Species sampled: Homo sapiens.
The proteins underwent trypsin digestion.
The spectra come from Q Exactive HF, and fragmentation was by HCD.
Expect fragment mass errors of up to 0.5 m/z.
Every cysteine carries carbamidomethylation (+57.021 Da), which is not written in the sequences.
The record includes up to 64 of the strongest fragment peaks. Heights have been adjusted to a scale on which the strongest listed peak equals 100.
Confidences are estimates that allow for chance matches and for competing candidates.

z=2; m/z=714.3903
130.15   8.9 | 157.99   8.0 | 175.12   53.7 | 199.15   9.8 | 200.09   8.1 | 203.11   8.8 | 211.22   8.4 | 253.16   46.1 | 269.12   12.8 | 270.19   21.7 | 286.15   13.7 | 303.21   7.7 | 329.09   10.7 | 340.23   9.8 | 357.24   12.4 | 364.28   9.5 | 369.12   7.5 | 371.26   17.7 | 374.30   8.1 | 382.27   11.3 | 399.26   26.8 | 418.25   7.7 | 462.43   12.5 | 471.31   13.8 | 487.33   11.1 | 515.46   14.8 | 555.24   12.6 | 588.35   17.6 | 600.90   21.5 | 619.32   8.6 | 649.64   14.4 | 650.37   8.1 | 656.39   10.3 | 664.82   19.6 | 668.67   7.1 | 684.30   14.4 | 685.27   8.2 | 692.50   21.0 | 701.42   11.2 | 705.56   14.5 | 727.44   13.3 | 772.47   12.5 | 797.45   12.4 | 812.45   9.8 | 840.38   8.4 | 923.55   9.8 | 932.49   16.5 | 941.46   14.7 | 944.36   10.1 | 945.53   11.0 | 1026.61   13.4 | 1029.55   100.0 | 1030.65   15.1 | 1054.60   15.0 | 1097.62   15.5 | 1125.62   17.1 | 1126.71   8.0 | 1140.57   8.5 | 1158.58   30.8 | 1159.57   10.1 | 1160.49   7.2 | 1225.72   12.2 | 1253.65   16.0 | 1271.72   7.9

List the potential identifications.
1. LREPCALTLAQR: 0.99

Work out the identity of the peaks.
175.12 = y1, 303.21 = y2, 374.30 = y3, 487.33 = y4, 588.35 = y5, 701.42 = y6, 772.47 = y7, 932.49 = y8, 1029.55 = y9, 515.46 = y9^2, 1158.58 = y10, 270.19 = b2, 399.26 = b3, 656.39 = b5, 727.44 = b6, 840.38 = b7, 941.46 = b8, 1054.60 = b9, 1125.62 = b10, 1253.65 = b11, 286.15 = y2-NH3, 357.24 = y3-NH3, 1140.57 = y10-H2O, 253.16 = b2-NH3, 382.27 = b3-NH3, 923.55 = b8-H2O, 371.26 = a3, 812.45 = a7, 1026.61 = a9, 1097.62 = a10, 1225.72 = a11, 705.56 = precursor-H2O^2, 1030.65 = y9 M+1, 1126.71 = b10 M+1, 1159.57 = y10 M+1

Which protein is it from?
Inositol polyphosphate 5-phosphatase OCRL (OCRL, Q01968), residues 24 to 35.